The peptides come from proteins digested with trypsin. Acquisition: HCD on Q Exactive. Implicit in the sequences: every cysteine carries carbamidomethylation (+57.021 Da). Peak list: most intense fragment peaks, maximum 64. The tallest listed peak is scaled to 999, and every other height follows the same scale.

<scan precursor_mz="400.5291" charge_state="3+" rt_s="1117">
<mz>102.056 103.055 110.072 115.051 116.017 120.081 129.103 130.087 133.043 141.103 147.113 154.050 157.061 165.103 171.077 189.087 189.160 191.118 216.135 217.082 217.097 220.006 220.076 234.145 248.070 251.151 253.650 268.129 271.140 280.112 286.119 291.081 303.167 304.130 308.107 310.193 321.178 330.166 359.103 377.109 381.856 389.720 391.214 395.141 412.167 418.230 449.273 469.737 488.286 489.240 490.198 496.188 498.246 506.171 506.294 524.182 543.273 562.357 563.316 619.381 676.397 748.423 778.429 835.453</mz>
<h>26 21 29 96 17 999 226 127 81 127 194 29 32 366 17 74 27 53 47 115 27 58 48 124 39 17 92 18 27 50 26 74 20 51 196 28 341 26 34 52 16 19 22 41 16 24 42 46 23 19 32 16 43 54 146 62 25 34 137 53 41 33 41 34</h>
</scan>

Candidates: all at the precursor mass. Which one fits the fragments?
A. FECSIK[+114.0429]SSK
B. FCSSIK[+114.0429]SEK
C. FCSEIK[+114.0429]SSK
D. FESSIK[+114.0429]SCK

C, which is FCSEIK[+114.0429]SSK. b and y ions matched: 6 for A, 4 for B, 8 for C and 1 for D.

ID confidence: 99%
Identified fragments:
120.08 → Imm-F
321.18 → y3
129.10 → y1-H2O
308.11 → b2
147.11 → y1
563.32 → y4
130.09 → y1-NH3
234.15 → y2
217.08 → int(SE)
133.04 → Imm-C(cam)
189.09 → int(SE-CO)
524.18 → b4
506.17 → b4-H2O
280.11 → a2
220.08 → int(CS-CO)
216.14 → y2-H2O
395.14 → b3
676.40 → y5
248.07 → int(CS)
490.20 → int(CSEI)
102.06 → Imm-E
330.17 → int(SEI)
303.17 → y3-H2O
496.19 → a4